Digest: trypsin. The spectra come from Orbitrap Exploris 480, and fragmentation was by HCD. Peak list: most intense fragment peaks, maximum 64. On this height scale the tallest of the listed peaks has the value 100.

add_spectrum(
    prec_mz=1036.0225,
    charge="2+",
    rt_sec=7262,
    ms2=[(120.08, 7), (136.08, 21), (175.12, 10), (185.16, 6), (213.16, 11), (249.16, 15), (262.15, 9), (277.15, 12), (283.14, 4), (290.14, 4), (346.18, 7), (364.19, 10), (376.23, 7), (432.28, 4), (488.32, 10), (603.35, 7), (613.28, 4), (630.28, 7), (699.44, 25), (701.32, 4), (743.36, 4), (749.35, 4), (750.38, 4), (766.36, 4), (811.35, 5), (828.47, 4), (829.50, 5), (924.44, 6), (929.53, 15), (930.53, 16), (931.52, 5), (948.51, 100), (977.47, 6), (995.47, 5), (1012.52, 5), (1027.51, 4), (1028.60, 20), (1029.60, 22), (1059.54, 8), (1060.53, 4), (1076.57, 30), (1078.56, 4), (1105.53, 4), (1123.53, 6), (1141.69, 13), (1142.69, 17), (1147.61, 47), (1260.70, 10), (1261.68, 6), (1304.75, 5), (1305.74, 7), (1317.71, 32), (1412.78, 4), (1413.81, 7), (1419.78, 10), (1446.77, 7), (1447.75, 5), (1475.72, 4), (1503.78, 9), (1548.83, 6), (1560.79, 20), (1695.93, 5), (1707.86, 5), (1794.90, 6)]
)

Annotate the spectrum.
  175.12 y1 +R
  262.15 y2 +S
  488.32 y4 +LL
  948.51 y8
  1076.57 y9 +Q
  1147.61 y10 +A
  1260.70 y11 +L
  1317.71 y12 +G
  1446.77 y13 +E
  1503.78 y14 +G
  1560.79 y15 +G
  1707.86 y16 +F
  1794.90 y17 +S
  277.15 b2 +LY
  364.19 b3 +S
  811.35 b8
  924.44 b9 +L
  995.47 b10 +A
  1123.53 b11 +Q
  1059.54 y9-NH3
  346.18 b3-H2O
  977.47 b10-H2O
  1105.53 b11-H2O
  249.16 a2
  1027.51 p-NH3²⁺
  120.08 imm. F
  136.08 imm. Y

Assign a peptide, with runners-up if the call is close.
LYSFGGEGLAQPTFDLLSR, 99%
Likely co-fragmented peptide: VLYFENYIVTEPGLTALK, 2+, precursor 1035.57. Ions: b2 213.16, y4 432.28, y7 699.44, y8 828.47, y10 1028.60